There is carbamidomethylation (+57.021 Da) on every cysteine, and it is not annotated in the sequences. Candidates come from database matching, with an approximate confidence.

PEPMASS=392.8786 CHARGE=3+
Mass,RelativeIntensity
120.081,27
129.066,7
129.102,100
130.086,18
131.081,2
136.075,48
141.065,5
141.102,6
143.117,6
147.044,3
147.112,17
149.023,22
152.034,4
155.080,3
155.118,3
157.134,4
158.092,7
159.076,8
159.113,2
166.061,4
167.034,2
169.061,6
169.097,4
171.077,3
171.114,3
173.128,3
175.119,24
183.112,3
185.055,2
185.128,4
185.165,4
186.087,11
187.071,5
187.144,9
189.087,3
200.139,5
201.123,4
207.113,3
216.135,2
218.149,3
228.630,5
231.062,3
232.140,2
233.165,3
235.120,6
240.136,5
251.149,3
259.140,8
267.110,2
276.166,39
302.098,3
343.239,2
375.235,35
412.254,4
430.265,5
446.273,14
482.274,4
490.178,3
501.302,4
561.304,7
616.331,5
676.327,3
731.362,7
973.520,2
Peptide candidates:
- KITSADDAVTR | 0.99
Formula: C48H85N15O19 | Calculated monoisotopic mass: 1175.6146 Da | Error: -0.5 ppm | Intensity explained: 29% | Protein match: Glycoprotein A33 (GPA33, A0A8V0XYU4) | Position in protein: 85-95 | Taxon: Gallus gallus | Residues the ladder does not order: K1-T3
What each peak is:
175.119	y(1)
276.166	y(2)
375.235	y(3)
446.273	y(4)
561.304	y(5)
676.327	y(6)
343.239	b(3)
430.265	b(4)
501.302	b(5)
616.331	b(6)
731.362	b(7)
158.092	y(1)-NH3
259.140	y(2)-NH3
412.254	b(4)-H2O
302.098	internal ADD

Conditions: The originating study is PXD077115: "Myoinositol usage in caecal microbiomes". The sample material stems from Gallus gallus. The study asks how gut bacteria of laying hens use myo-inositol, using anaerobic enrichment cultures from ileal and caecal digesta of three hens grown in minimal medium without myo-inositol, with unlabelled myo-inositol or with 13C-labelled myo-inositol. Cultures were sampled over a 36 h time course for metaproteomics with protein stable-isotope probing and 13C-NMR metabolomics. The sample: material: enrichment culture cell pellet from caecal digesta; treatment: 13C-labelled myo-inositol, 1 mM; dose: 1 mM; time: 8 hour incubation; medium: anaerobic minimal medium, 39 °C. Protease for the digest: trypsin. Acquisition details: instrument Q Exactive HF, fragmentation HCD.